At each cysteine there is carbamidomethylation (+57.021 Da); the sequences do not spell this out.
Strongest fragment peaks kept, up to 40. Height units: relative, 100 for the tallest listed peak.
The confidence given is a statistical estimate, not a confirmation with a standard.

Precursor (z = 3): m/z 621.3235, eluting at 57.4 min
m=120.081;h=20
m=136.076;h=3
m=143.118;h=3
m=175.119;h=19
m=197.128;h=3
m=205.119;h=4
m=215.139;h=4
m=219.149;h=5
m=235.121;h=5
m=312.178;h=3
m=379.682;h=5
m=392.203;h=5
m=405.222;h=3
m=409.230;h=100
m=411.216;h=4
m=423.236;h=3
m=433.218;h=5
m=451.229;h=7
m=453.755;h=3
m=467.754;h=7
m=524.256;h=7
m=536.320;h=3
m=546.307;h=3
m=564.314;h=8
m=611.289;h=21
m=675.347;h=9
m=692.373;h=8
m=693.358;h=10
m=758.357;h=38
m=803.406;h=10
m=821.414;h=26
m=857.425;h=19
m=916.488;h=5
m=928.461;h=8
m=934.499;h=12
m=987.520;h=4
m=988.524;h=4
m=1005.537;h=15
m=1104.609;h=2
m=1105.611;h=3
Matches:
  ELAHLEQLAVFSDPHR (almost certain, 99%)
Modifications: none; Chemical formula: C83H128N24O25; Calculated mass: 1860.9482 Da; Precursor error: +0.2 ppm; Intensity explained: 93%; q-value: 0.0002; Observed mass: 1860.949 Da
Assignments:
- 120.081: immonium F
- 175.119: y1
- 205.119: y3 2+
- 215.139: a2
- 235.121: internal PH
- 312.178: y2
- 379.682: y6 2+
- 392.203: y3-NH3
- 409.230: y3
- 411.216: b7 2+
- 423.236: a4
- 433.218: b4-H2O
- 451.229: b4
- 467.754: b8 2+
- 524.256: y4
- 536.320: a5
- 546.307: b5-H2O
- 564.314: b5
- 611.289: y5
- 675.347: b6-H2O
- 693.358: b6
- 758.357: y6
- 803.406: b7-H2O
- 821.414: b7
- 857.425: y7
- 916.488: b8-H2O
- 928.461: y8
- 934.499: b8
- 987.520: b9-H2O
- 988.524: b9-H2O isotope
- 1005.537: b9
- 1104.609: b10
- 1105.611: b10 isotope

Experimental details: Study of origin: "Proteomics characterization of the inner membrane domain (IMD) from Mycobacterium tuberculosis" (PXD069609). Sample origin: Mycobacterium tuberculosis TBR27. Experimental condition: material: inner membrane domain fraction; medium: Middlebrook 7H9 with OADC. Digestion protease: trypsin. Mass spectrometer used: Q Exactive.